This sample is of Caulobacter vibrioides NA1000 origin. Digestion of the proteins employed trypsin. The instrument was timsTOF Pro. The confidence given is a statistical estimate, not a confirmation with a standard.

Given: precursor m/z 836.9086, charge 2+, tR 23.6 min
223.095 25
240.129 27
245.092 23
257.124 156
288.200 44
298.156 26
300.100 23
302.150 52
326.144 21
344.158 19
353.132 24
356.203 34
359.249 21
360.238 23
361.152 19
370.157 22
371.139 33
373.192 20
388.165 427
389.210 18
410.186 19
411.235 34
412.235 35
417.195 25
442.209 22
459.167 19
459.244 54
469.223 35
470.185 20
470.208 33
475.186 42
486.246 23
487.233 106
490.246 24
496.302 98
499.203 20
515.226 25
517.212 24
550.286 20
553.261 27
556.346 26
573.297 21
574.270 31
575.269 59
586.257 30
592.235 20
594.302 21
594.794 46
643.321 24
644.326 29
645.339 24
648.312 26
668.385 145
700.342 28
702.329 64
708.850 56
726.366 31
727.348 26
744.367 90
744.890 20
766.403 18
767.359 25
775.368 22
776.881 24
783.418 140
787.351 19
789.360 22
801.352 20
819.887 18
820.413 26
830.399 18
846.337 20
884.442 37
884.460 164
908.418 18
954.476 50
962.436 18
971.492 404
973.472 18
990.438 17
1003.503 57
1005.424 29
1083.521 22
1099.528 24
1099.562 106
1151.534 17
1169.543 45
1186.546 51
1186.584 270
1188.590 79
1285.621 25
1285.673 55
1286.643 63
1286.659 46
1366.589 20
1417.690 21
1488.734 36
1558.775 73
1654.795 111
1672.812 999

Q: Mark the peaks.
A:
  257.124 b(3)
  288.200 y(2)
  370.157 b(4)-H2O
  371.139 b(4)-NH3
  373.192 internal-AAMV
  388.165 b(4)
  469.223 b(5)-H2O
  470.208 b(5)-NH3
  486.246 y(9)^2
  487.233 b(5)
  496.302 y(4)
  550.286 y(10)^2
  574.270 b(6)
  643.321 y(12)^2
  668.385 y(6)
  700.342 y(13)-NH3^2
  702.329 b(7)
  708.850 y(13)^2
  744.367 y(14)^2
  783.418 y(7)
  789.360 b(8)
  884.460 y(8)
  954.476 y(9)-NH3
  971.492 y(9)
  1005.424 b(10)
  1099.562 y(10)
  1169.543 y(11)-NH3
  1186.584 y(11)
  1285.673 y(12)
  1558.775 y(15)
  1672.812 p

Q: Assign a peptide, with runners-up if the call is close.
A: NAAMVSQSTDATHALR [99%]

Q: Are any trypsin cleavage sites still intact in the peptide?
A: No missed sites.